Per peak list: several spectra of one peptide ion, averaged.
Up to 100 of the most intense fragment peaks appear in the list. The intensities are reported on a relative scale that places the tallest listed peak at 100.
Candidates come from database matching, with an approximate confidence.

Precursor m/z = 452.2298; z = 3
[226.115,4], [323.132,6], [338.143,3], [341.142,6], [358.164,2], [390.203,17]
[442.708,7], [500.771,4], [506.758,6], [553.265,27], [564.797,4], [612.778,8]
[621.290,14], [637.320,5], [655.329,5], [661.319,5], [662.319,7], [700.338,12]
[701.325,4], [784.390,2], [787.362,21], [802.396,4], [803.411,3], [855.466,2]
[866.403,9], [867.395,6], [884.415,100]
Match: LDNKPSFYSQR (0.99)
PTMs: none; Calculated monoisotopic mass: 1353.6677 Da; Bonds covered: 7 of 10; Order not shown by the fragments: D2-N3, S9-R11
Fragment ions: 884.415: y7, 553.265: y4, 787.362: y6, 390.203: y3, 621.290: y10^2+, 700.338: y5, 866.403: y7-H2O, 612.778: y10-NH3^2+, 442.708: y7^2+, 867.395: y7-NH3, 506.758: y8^2+, 655.329: b6, 637.320: b6-H2O, 802.396: b7, 803.411: b7 iso1, 358.164: internal-DNK, 784.390: b7-H2O

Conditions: The biological source of the sample is Zea mays. Fragmentation = CID.